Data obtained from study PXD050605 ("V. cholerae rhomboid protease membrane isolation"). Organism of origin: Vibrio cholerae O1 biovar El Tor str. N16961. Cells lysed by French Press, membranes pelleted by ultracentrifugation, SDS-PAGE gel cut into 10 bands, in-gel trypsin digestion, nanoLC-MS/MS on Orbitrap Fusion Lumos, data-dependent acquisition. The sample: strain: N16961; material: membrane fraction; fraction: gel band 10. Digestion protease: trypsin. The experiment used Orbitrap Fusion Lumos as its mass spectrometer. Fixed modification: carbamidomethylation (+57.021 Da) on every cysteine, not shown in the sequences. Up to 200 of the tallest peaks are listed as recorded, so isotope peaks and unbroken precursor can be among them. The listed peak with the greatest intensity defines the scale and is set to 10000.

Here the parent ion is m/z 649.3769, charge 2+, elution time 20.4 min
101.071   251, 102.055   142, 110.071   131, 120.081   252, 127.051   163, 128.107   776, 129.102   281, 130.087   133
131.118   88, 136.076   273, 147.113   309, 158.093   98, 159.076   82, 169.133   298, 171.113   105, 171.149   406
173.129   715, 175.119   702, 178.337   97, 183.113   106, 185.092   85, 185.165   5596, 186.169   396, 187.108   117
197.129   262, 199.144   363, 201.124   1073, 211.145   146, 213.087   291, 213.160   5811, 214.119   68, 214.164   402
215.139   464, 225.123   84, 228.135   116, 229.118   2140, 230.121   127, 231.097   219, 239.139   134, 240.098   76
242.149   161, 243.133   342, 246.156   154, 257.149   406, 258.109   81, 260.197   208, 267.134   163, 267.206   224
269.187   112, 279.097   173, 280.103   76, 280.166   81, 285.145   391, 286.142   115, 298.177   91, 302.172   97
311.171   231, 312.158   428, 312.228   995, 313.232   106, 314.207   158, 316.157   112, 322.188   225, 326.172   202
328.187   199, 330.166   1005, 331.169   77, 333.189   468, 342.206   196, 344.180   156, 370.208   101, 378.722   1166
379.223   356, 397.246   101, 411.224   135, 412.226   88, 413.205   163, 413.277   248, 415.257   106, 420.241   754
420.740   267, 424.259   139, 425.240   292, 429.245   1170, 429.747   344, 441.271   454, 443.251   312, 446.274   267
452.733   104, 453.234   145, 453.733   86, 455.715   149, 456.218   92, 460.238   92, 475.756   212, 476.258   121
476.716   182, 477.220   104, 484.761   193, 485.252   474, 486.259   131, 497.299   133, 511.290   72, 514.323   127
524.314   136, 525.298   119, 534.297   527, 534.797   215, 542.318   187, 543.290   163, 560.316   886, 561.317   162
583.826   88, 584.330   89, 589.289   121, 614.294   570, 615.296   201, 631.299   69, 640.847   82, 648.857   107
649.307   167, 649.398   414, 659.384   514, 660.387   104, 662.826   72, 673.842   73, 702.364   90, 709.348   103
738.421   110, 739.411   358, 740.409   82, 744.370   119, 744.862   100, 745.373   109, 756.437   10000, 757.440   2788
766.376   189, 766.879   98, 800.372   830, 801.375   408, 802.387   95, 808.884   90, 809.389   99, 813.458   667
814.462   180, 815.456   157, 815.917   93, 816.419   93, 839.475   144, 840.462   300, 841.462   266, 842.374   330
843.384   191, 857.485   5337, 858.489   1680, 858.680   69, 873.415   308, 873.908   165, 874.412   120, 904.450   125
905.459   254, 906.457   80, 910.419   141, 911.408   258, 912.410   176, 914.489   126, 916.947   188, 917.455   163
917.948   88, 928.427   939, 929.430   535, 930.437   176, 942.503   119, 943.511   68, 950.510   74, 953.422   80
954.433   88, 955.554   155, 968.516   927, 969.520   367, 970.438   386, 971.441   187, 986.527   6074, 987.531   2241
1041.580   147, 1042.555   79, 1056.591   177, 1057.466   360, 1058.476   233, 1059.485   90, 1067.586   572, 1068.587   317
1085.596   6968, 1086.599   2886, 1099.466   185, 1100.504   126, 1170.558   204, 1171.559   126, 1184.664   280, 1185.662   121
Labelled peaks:
ion	m/z
immonium E	102.055
y_1-17	158.093
SA internal	159.076
PV-28 internal	169.133
VV-28 internal	171.149
LS-28 internal	173.129
y_1	175.119
LS-18 internal	183.113
a_2	185.165
a_2 isotope	186.169
PV internal	197.129
VV internal	199.144
LS internal	201.124
ET-18 internal	213.087
b_2	213.160
VN internal	214.119
b_2 isotope	214.164
NL internal	228.135
VE internal	229.118
VE internal isotope	230.121
ET internal	231.097
y_2	246.156
TPV-18 internal	280.166
TPV internal	298.177
PVN internal	311.171
VET-18 internal	312.158
b_3	312.228
b_3 isotope	313.232
VVE internal	328.187
VET internal	330.166
VET internal isotope	331.169
y_3	333.189
y_7-17^2+	370.208
y_7^2+	378.722
y_7^2+ isotope	379.223
a_4	413.277
y_8-18^2+	420.241
y_8-18^2+ isotope	420.740
PVNL internal	424.259
y_8^2+	429.245
y_8^2+ isotope	429.747
b_4	441.271
y_4	446.274
y_9-18^2+	484.761
y_9-17^2+	485.252
PVNLS internal	511.290
a_5	514.323
y_10-18^2+	534.297
y_10-18^2+ isotope	534.797
b_5	542.318
y_5-17	543.290
y_5	560.316
y_5 isotope	561.317
y_11-18^2+	583.826
y_11-18^2+ isotope	584.330
y_6	659.384
y_6 isotope	660.387
y_7-18	738.421
y_7-17	739.411
y_7-17 isotope	740.409
y_7	756.437
y_7 isotope	757.440
y_8-18	839.475
y_8-17	840.462
y_8-17 isotope	841.462
y_8	857.485
y_8 isotope	858.489
y_9-18	968.516
y_9-18 isotope	969.520
y_9	986.527
y_9 isotope	987.531
y_10-18	1067.586
y_10-18 isotope	1068.587
y_10	1085.596
y_10 isotope	1086.599
y_11	1184.664
y_11 isotope	1185.662
Candidate: LVVETPVNLSAR - 99%
PTMs: none | Precursor mass error: -0.7 ppm | Explained intensity: 76% | Bonds covered: 11 of 11 | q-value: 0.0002 | Protein match: Chaperone protein DnaJ (dnaJ, O34242) | Residues: 330-341 | Taxon: Vibrio cholerae | Stretches of unproven order: none